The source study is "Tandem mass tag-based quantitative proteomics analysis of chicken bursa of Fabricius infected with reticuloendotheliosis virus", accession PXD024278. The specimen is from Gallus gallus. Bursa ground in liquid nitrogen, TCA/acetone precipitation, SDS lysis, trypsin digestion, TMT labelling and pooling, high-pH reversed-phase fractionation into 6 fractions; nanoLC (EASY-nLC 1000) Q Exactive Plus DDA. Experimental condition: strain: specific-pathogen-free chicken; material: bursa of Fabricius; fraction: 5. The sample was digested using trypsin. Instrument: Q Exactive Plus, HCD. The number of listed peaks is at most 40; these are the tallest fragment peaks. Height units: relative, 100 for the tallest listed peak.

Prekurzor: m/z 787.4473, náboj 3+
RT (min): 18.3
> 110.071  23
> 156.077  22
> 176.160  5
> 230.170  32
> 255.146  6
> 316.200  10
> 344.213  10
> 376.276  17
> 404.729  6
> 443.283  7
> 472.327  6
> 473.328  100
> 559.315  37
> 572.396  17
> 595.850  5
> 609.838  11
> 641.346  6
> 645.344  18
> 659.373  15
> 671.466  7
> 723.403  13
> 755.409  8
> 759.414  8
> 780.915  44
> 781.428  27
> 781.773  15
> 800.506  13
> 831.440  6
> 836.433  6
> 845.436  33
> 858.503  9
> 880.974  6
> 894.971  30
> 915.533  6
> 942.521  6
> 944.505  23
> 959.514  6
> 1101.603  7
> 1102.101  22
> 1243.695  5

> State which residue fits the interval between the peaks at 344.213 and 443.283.
The residue matching the gap of 99.070 is valine (V), residue mass 99.068.

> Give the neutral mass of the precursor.
Using (m/z − 1.00728) × 3, the mass is 2359.320 Da.

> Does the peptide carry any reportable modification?
Yes: a TMT 6/10/11-plex tag on the N-terminus, a TMT 6/10/11-plex tag on K5, deamidation on N10 and a TMT 6/10/11-plex tag on K15.

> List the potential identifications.
[+229.1629]-NVSDK[+229.1629]DTVQN[+0.9840]EVVPK[+229.1629] (confident, 99%)

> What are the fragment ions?
- y1, 376.276
- y2, 473.328
- y3, 572.396
- y4, 671.466
- y5, 800.506
- y6, 915.533
- y11²⁺, 858.503
- b1, 344.213
- b2, 443.283
- b4, 645.344
- b6²⁺, 559.315
- b7²⁺, 609.838
- b8²⁺, 659.373
- b9²⁺, 723.403
- b10²⁺, 780.915
- b11²⁺, 845.436
- b12²⁺, 894.971
- b13²⁺, 944.505
- b11-H2O²⁺, 836.433
- prec-NH3³⁺, 781.773
- whole tag, 230.170

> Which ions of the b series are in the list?
b1, b2, b4, b6, b7, b8, b9, b10, b11, b12 and b13.

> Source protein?
Protein-glutamine gamma-glutamyltransferase 4 (RCJMB04_12c19, Q5ZK99), residues 479 to 493; the same sequence is also encoded elsewhere (other genes: 1).

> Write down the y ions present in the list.
y1, y2, y3, y4, y5, y6 and y11.

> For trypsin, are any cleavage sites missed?
1 (after K5).